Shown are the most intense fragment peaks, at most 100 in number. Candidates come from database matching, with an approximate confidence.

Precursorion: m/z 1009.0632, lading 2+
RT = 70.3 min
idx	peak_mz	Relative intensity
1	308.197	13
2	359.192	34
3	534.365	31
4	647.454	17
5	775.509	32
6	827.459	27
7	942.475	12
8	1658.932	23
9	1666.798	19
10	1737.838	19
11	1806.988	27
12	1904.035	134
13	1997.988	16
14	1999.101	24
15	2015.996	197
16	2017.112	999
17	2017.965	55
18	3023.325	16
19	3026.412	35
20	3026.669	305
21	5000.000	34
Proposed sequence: IPPILIQHYDLNIQPDK (99%)
Modified residues: none
Monoisotopic mass: 2016.1044 Da
Precursor error: +3.7 ppm
Explained intensity: 65%
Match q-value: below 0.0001
Precursor neutral mass: 2016.112 Da
Ions assigned: [(308.197, "b3+"), (359.192, "y3+"), (534.365, "b5+"), (647.454, "b6+"), (775.509, "b7+"), (827.459, "y7+"), (942.475, "y8+"), (1658.932, "b14+"), (1806.988, "y15+"), (1904.035, "y16+"), (2017.112, "precursor+")]

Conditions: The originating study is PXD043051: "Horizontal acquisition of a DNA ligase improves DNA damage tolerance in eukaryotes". organism=Adineta vaga. The sample: material: whole animal soluble protein extract. Enzyme used for proteolysis: trypsin. Instrument for these spectra: timsTOF Pro.